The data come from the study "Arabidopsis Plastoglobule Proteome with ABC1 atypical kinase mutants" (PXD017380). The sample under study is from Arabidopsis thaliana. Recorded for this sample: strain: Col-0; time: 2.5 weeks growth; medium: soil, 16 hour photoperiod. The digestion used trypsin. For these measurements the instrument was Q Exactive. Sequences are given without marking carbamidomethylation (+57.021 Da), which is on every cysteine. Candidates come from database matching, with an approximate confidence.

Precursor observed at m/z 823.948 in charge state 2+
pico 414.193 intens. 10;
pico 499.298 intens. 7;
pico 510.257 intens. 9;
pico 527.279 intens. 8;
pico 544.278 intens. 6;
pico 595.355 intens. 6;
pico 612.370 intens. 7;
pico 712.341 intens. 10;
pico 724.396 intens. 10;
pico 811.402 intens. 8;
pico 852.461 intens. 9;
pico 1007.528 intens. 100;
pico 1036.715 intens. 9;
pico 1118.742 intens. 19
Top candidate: ILENGIPVVSNQVQH, 90%
Bonds covered: 4 of 14
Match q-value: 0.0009
Observed mass: 1645.881 Da
Order not shown by the fragments: I1-G5, P7-V8, S10-H15
Identified fragments: 1007.53 = y9+ | 712.34 = y6+ | 510.26 = b5-NH3+ | 811.40 = y7+ | 527.28 = b5+